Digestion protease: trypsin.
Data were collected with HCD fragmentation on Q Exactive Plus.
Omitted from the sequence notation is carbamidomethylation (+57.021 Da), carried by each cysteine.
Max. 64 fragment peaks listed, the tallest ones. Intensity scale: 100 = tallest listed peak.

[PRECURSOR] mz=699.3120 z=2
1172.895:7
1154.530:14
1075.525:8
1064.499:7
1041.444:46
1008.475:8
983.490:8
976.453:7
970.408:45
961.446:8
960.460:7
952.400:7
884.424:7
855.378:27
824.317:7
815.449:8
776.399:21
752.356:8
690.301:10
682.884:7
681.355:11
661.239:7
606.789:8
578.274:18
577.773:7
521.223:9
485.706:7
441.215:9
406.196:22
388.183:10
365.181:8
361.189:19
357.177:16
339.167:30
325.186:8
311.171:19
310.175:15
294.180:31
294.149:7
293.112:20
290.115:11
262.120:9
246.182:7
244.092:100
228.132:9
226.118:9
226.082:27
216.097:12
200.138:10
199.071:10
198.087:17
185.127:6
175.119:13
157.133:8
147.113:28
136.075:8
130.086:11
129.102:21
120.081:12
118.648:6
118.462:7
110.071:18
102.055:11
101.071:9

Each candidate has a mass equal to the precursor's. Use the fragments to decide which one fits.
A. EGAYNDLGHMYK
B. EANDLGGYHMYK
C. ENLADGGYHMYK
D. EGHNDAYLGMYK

C (ENLADGGYHMYK). The number of matched b and y ions is 4 for A, 5 for B, 13 for C and 4 for D.

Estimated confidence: 0.99
Fragment matches: [(244.092, "b2"), (1041.444, "y9"), (970.408, "y8"), (339.167, "b3-H2O"), (147.113, "y1"), (226.082, "b2-H2O"), (855.378, "y7"), (129.102, "y1-H2O"), (110.071, "imm(H)"), (578.274, "y4"), (357.177, "b3"), (310.175, "y2"), (1154.530, "y10"), (216.097, "a2"), (130.086, "y1-NH3"), (102.055, "a1"), (690.301, "parent-H2O²⁺"), (200.138, "NL-CO internal"), (521.223, "y9²⁺"), (441.215, "y3"), (228.132, "NL internal"), (157.133, "LA-CO internal"), (136.075, "imm(Y)"), (485.706, "y8²⁺"), (952.400, "y8-H2O"), (577.773, "y10²⁺"), (185.127, "LA internal")]